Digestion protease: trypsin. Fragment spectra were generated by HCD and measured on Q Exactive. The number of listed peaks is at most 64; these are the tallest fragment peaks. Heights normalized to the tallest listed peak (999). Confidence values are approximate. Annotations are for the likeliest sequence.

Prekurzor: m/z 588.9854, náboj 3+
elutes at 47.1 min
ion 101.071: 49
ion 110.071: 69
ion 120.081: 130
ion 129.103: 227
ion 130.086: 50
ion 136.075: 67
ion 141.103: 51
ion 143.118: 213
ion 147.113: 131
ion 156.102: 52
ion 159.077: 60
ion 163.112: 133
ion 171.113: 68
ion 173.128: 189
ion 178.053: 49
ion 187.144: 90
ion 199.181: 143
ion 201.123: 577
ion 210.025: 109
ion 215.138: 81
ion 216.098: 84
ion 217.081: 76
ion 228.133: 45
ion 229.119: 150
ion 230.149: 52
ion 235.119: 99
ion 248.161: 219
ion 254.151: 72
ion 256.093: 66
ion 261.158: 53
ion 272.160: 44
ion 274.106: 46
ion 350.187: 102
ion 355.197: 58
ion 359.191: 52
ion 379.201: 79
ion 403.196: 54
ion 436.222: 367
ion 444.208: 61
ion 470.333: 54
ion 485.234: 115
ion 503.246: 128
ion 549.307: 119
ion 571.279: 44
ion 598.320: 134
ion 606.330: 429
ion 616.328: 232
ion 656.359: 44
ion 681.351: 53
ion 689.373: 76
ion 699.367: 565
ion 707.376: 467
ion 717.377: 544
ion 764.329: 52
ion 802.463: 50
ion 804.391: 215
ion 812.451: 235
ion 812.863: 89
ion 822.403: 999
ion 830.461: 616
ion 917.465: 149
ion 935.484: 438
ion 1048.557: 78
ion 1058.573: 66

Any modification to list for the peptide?
None.

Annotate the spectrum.
147.113  y1 +K
248.161  y2 +T
379.201  y3 +M
436.222  y4 +G
549.307  y5 +I
606.330  y6 +G
707.376  y7 +T
822.403  y8 +D
935.484  y9 +I
503.246  b5
616.328  b6 +L
717.377  b7 +T
359.191  b7^2
830.461  b8 +I
1058.573  b10 +ID
129.103  y1-H2O
130.086  y1-NH3
230.149  y2-H2O
804.391  y8-H2O
403.196  y8-NH3^2
485.234  b5-H2O
598.320  b6-H2O
699.367  b7-H2O
350.187  b7-H2O^2
812.451  b8-H2O
656.359  b13-H2O^2
802.463  a8
143.118  int(GI-CO)
159.077  int(GT)
171.113  int(GI)
187.144  int(TL-CO)
201.123  int(ID-CO)
215.138  int(TL)
217.081  int(SE)
228.133  int(GIG)
229.119  int(ID)
254.151  int(GTL-H2O)
256.093  int(SEG-H2O)
272.160  int(GTL)
274.106  int(SEG)

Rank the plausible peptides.
* KSEGTLTIIDTGIGMTK, 99%

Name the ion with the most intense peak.
Ion: y8. m/z: 822.403. Corresponds to the last 8 residues (DTGIGMTK), charge 1+.